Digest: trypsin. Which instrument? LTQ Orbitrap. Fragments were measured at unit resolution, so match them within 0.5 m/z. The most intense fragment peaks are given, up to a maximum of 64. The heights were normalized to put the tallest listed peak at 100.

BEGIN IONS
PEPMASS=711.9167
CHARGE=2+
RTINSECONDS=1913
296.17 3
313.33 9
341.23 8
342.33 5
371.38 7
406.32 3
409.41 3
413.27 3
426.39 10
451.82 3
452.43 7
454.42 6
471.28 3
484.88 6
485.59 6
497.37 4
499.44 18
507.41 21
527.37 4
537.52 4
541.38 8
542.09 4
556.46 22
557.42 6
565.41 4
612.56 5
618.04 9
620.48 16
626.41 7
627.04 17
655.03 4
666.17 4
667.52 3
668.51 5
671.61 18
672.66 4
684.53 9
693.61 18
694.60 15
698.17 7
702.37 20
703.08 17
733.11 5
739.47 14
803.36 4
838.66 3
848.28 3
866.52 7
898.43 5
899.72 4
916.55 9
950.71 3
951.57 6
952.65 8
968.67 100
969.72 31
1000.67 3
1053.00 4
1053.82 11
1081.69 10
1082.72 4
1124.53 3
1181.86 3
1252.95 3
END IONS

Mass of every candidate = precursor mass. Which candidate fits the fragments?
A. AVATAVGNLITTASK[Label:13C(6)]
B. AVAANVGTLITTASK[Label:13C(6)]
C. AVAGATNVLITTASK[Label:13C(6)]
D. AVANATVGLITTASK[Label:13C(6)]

C, peptide AVAGATNVLITTASK[Label:13C(6)]. The b and y ions that match come to 6 for A, 7 for B, 12 for C and 6 for D.

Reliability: 0.98
Annotation: y6 at 626.41 | y7 at 739.47 | y8 at 838.66 | y9 at 952.65 | y10 at 1053.82 | y10 2+ at 527.37 | y12 at 1181.86 | y13 2+ at 627.04 | b6 at 471.28 | b8 at 684.53 | y13-H2O 2+ at 618.04 | precursor-H2O 2+ at 703.08